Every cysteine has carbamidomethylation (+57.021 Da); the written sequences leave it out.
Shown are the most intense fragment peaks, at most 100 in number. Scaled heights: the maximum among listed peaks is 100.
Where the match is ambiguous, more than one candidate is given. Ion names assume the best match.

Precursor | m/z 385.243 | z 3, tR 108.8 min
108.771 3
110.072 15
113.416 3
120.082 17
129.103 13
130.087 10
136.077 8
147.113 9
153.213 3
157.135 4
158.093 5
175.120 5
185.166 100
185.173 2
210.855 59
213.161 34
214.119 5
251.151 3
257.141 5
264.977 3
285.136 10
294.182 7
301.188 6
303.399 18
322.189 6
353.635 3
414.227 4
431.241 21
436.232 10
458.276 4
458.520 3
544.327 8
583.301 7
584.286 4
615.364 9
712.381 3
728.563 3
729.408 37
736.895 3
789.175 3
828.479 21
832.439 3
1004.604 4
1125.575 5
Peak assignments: 185.166 = a2, 729.408 = y6, 213.161 = b2, 431.241 = y3, 828.479 = y7, 120.082 = immonium F, 110.072 = immonium H, 129.103 = y1-H2O, 130.087 = y1-NH3, 285.136 = int(HF), 436.232 = int(NAIH), 147.113 = y1, 615.364 = y5, 544.327 = y4, 294.182 = y2, 322.189 = int(AIH), 257.141 = int(HF-CO), 214.119 = int(VN), 251.151 = int(IH), 712.381 = y6-NH3
Proposed sequence: LVLVNAIHFK - high
PTMs: none
Bonds covered: 8 of 9
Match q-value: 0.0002
Protein match: Serpin 4 (Spn42Da, Q7K8Y5)
Residues whose order the peaks leave open: L1-V2

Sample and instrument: Sample: Drosophila melanogaster. The protease here was trypsin. The technique used to fragment the peptides was HCD.